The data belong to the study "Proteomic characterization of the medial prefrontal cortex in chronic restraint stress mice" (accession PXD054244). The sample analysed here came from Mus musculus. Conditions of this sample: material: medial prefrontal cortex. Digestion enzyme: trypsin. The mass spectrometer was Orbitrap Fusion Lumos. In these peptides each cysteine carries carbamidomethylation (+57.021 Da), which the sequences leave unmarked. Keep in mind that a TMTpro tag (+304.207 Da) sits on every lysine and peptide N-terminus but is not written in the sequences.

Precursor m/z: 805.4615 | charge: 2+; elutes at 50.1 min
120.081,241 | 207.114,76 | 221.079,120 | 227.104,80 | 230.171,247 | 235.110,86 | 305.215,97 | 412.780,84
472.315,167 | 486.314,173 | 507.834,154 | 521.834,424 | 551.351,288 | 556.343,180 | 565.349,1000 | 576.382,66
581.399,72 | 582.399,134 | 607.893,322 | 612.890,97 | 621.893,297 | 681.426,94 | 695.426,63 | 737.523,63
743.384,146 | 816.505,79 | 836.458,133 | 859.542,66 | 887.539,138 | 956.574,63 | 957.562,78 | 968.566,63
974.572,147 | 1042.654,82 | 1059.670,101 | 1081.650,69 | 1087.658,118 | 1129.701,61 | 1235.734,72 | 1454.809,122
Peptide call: KSFASLFSD
ID confidence: 95%
Chemical formula: C62[13C]14H118N12[15N]4O21; Calculated monoisotopic mass: 1608.9009 Da; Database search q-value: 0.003
Matched peaks: 120.081 is F immonium; 207.114 is int. SF-CO; 221.079 is y2; 235.110 is int. SF; 305.215 is whole tag; 521.834 is b4(2+); 556.343 is b5-H2O(2+); 565.349 is b5(2+); 612.890 is b6-H2O(2+); 621.893 is b6(2+); 695.426 is b7(2+); 737.523 is b1; 1042.654 is b4; 1129.701 is b5